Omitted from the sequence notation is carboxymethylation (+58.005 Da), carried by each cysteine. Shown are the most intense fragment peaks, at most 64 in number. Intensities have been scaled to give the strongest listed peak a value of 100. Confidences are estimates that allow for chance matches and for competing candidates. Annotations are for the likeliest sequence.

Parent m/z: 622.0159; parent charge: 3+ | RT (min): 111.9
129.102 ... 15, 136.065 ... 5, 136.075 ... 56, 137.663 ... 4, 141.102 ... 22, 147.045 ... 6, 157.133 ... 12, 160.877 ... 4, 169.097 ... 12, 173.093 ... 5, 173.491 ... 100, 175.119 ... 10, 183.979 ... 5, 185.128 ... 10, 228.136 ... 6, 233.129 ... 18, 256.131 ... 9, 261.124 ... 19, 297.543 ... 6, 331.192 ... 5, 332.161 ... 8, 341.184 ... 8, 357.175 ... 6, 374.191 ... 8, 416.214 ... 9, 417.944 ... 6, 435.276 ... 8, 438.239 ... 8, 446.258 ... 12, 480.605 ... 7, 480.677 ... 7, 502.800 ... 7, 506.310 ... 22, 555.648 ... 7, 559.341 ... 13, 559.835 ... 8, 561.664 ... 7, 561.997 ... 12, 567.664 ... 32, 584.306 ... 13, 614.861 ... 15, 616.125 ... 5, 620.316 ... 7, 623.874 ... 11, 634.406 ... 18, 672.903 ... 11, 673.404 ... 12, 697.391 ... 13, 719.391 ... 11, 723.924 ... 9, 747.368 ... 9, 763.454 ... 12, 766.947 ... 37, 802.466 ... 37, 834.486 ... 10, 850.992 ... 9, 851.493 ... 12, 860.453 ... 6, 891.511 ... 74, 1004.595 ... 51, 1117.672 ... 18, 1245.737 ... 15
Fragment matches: y1 +R 175.119, y3 +LF 435.276, y4 +A 506.310, y5 +K 634.406, y6 +E 763.454, y7 +A 834.486, y8 +G 891.511, y8^2 446.258, y9 +L 1004.595, y9^2 502.800, y10 +I 1117.672, y10^2 559.341, y11 +Q 1245.737, y12^2 +V 672.903, y14^2 +ST 766.947, y15^2 +A 802.466, y16^2 +P 850.992, y16^3 567.664, b2 +YP 261.124, b3 +A 332.161, b7 747.368, b8 +I 860.453, y11-17^2 614.861, a2 233.129, int PA-28 141.102, int AL-28 157.133, int PA 169.097, int AL 185.128, int VQ 228.136, int PAS 256.131, int PAST 357.175, int STVQ 416.214, int PASTVQ 584.306, imm Y 136.075, y12^2 13C 673.404, y16^2 13C 851.493
Candidate sequences:
1) YPASTVQILGAEKALFR (confidence 99%)
Mods: none | Formula: C86H138N22O24 | Error: +0.2 ppm | Share of listed intensity explained: 69% | Bonds covered: 14 of 16 | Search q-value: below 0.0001 | Organism: Homo sapiens | Stretches of unproven order: S4-T5, L15-F16

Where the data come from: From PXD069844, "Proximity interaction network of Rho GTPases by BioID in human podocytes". This sample is of Homo sapiens origin. Sample details: material: immortalized podocytes, streptavidin pulldown. Digested with trypsin. Data were collected on Orbitrap Fusion.